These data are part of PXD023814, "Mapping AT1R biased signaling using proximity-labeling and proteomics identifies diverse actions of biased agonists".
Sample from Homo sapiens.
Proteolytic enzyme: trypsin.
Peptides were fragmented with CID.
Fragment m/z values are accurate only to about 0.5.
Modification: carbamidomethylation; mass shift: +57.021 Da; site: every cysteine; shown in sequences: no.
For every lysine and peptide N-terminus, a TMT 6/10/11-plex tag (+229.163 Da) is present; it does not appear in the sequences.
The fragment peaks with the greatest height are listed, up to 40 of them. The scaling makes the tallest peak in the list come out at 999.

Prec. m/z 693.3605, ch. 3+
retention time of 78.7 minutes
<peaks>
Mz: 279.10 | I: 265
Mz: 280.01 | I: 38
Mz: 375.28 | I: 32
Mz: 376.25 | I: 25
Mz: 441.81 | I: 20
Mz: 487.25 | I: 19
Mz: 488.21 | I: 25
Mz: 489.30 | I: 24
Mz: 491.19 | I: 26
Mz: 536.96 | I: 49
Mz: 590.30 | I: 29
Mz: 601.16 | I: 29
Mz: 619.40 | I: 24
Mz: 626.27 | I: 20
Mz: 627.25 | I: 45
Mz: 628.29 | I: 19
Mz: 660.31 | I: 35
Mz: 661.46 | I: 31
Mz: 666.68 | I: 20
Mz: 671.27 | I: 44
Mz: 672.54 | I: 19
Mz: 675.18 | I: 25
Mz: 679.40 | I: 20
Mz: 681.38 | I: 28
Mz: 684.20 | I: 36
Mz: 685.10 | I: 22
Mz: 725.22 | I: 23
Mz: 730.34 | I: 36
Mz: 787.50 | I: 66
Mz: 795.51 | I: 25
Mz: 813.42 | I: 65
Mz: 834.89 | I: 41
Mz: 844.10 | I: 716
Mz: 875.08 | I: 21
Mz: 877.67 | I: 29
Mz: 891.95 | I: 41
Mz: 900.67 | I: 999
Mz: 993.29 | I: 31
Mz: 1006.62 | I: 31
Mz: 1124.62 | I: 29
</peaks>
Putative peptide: GQVLSVCVEEENIIPY, high
Formula: C89[13C]4H149N20[15N]O30S | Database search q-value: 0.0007 | From protein: Clathrin heavy chain 1 (CLTC, Q00610) | Protein positions: 322-337 | Termini: one end was not made by the enzyme | Residues the ladder does not order: G1-L4, S5-V6, C7-V8, P15-Y16
Assigned peaks:
* 279.10 = y2
* 487.25 = y4-H2O
* 536.96 = b8++
* 619.40 = y5
* 627.25 = b4
* 628.29 = b4 isotope
* 787.50 = b12++
* 795.51 = b6-H2O
* 813.42 = b6
* 844.10 = b13++
* 900.67 = b14++
* 1006.62 = y8